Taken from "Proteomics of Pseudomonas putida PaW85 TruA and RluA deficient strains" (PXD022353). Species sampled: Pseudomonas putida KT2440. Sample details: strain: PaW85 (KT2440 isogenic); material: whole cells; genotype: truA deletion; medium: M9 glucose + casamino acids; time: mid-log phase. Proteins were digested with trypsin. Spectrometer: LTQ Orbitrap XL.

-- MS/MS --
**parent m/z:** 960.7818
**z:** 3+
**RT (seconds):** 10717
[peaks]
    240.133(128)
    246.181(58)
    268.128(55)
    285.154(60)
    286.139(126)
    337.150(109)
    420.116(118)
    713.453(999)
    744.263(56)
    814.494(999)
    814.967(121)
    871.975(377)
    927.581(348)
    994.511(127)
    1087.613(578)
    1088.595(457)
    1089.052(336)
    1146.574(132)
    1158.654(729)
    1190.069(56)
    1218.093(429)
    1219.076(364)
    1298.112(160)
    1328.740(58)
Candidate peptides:
  EGVC[+57.0215]GSDGMNMNGKN[+0.9840]GLAC[+57.0215]ITPLSAVVK	65%
  EGVC[+57.0215]GSDGMNMN[+0.9840]GKNGLAC[+57.0215]ITPLSAVVK	25%
  something unlisted	10%
The peaks do not settle the modification site.
Organism: Pseudomonas putida
Fragment assignments under the best match: 246.181 (y2), 268.128 (b3-H2O), 286.139 (b3), 420.116 (int C[+57.0215]GSD), 713.453 (y7), 744.263 (b8-H2O), 814.494 (y8), 814.967 (y16^2), 871.975 (y17^2), 927.581 (y9), 994.511 (y19^2), 1087.613 (y10), 1158.654 (y11), 1218.093 (y24^2), 1298.112 (y25^2), 1328.740 (y13)